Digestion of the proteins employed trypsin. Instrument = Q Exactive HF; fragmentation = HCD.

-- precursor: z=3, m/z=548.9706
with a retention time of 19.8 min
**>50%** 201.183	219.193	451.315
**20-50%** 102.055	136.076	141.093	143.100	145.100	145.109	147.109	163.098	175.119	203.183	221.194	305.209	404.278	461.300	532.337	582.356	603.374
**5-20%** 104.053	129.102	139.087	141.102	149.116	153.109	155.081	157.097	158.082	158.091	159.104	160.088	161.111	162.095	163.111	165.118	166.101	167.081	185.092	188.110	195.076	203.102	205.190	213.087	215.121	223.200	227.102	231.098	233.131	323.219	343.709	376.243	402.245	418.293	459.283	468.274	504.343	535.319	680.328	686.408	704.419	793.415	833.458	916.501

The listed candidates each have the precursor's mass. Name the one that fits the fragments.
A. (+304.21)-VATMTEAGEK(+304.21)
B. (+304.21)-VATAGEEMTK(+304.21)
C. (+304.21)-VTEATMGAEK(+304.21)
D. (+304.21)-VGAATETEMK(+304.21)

(+304.21)-VGAATETEMK(+304.21), labeled D.

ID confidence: very high
Labelled peaks: 451.315 [y1], 532.337 [b3], 404.278 [b1], 305.209 [whole tag], 102.055 [imm(E)], 603.374 [b4], 582.356 [y2], 461.300 [b2], 104.053 [imm(M)], 686.408 [b5-H2O], 704.419 [b5], 833.458 [b6], 504.343 [a3], 916.501 [b7-H2O]